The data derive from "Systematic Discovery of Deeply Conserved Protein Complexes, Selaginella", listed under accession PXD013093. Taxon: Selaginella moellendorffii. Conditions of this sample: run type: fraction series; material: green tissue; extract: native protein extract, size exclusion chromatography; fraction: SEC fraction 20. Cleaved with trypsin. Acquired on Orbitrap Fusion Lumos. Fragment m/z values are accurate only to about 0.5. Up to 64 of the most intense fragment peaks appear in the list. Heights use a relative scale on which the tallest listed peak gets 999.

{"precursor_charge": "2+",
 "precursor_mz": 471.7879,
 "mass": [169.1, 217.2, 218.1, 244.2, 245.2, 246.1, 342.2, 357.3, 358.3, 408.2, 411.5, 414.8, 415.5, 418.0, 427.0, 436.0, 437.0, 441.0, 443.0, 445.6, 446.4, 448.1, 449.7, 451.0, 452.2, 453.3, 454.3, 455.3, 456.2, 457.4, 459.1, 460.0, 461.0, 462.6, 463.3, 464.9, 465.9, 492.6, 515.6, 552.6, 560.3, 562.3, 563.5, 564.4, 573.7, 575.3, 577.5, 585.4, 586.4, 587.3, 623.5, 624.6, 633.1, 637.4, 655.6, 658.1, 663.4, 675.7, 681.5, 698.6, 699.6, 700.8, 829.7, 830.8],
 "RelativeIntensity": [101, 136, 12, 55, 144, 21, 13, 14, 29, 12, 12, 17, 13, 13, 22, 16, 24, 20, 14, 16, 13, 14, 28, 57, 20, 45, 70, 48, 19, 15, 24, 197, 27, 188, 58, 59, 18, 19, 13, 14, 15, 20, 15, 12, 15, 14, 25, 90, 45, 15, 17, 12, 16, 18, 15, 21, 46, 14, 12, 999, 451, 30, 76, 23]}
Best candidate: LMLDLIPK
Match confidence: 98%
Alternatives: none found
Mods: none
Chemical formula: C44H79N9O11S
Theoretical neutral mass: 941.5620 Da
Error: -0.8 ppm
Matched intensity: 61%
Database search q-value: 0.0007
Residues whose order the peaks leave open: D4-L5, P7-K8
Explained peaks: 217.2 a2, 244.2 y2, 245.2 b2, 358.3 b3, 462.6 precursor-H2O²⁺, 585.4 y5, 586.4 b5, 587.3 b5 13C, 698.6 y6, 699.6 y6 13C, 829.7 y7, 830.8 y7 13C